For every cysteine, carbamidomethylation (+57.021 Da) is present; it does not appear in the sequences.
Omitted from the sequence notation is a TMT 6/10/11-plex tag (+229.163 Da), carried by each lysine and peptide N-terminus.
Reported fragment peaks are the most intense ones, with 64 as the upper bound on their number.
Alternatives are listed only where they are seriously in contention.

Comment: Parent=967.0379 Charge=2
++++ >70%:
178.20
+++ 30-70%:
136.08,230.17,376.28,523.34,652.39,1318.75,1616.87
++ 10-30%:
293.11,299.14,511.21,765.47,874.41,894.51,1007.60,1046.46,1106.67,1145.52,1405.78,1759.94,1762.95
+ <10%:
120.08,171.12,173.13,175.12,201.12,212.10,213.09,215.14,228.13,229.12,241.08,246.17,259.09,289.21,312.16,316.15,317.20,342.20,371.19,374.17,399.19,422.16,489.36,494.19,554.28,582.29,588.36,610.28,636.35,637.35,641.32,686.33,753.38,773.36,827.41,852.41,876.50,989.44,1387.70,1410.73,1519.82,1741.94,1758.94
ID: unidentified
Measured neutral mass: 1932.061 Da

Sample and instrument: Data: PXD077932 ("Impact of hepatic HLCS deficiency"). The sample comes from Mus musculus. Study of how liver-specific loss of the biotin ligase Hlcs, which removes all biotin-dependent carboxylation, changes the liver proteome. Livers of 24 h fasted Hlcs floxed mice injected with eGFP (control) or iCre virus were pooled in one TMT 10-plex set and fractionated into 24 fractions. Sample conditions: run type: fraction series; material: liver; genotype: Hlcs floxed; time: 24 h fasted; tmt mix: eGFP-injected control and iCre-injected Hlcs liver knockout; fraction: 19. Enzyme used for proteolysis: trypsin. These are HCD spectra acquired on Orbitrap Fusion Lumos.